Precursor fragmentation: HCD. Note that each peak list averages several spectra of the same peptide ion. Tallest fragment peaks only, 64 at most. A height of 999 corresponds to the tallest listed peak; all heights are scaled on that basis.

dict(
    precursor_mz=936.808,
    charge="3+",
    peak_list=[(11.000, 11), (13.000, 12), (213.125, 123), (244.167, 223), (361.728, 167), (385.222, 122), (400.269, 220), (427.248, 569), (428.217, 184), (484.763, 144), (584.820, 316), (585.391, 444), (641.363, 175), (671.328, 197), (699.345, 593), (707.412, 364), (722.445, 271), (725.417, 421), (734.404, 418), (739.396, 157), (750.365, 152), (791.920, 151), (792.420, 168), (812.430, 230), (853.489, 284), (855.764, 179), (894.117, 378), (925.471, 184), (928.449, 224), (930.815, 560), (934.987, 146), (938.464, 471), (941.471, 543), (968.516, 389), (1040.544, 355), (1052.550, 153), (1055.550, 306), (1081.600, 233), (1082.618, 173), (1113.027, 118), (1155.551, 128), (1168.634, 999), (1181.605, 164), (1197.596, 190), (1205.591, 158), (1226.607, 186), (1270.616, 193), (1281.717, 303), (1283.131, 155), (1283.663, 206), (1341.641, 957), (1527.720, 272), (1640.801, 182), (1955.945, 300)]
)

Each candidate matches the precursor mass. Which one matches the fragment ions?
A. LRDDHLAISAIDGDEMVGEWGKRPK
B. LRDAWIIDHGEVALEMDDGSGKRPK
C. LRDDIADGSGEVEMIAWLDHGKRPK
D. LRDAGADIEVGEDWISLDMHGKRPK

Choose D, LRDAGADIEVGEDWISLDMHGKRPK. b and y ion matches: 6 for A, 6 for B, 7 for C and 29 for D.

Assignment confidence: 99%
Interpreted peaks:
y2: 244.167
y6++: 361.728
b3: 385.222
y3: 400.269
y7++: 427.248
y8++: 484.763
y10++: 584.820
y5: 585.391
y11++: 641.363
b13++: 671.328
b7: 699.345
y6: 722.445
y12++: 734.404
y13++: 791.920
y13++ iso1: 792.420
b8: 812.430
y7: 853.489
y16-H2O++: 925.471
precursor-H2O+++: 930.815
b9: 941.471
y8: 968.516
b10: 1040.544
y18++: 1055.550
y9: 1081.600
y9 iso1: 1082.618
y10: 1168.634
b12: 1226.607
y11: 1281.717
b23++: 1283.131
b13: 1341.641
b14: 1527.720
b15: 1640.801
b18: 1955.945